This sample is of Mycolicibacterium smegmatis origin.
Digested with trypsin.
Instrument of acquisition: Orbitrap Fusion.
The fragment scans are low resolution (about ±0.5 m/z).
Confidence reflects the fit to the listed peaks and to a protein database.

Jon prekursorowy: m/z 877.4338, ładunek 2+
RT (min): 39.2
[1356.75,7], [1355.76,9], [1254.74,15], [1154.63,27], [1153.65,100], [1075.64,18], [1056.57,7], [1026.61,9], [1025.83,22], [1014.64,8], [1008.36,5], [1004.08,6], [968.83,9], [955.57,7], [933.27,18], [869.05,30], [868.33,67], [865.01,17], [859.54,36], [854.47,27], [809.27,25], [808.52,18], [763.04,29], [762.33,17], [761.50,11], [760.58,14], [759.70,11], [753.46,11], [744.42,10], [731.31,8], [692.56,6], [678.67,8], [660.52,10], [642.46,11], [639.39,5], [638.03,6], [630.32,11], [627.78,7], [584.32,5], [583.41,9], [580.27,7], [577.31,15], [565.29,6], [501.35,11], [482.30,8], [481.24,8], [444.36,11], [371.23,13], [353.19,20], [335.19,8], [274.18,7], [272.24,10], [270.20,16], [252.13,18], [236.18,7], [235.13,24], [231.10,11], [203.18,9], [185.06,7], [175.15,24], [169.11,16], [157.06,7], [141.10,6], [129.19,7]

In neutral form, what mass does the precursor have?
1752.853 Da; that is (m/z − 1.00728) times 2.

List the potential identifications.
TEPATTPTTPDEQIPR (firm)

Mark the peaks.
1153.65 y10
868.33 parent-H2O²⁺
854.47 y7
1154.63 y10 13C
175.15 y1
577.31 y10²⁺
1254.74 y11
371.23 a4
642.46 y5
753.46 y14-H2O²⁺
231.10 b2
272.24 y2
203.18 a2
583.41 b6-H2O
1355.76 y12
678.67 y12²⁺
955.57 y8
1056.57 y9
627.78 y11²⁺
1356.75 y12 13C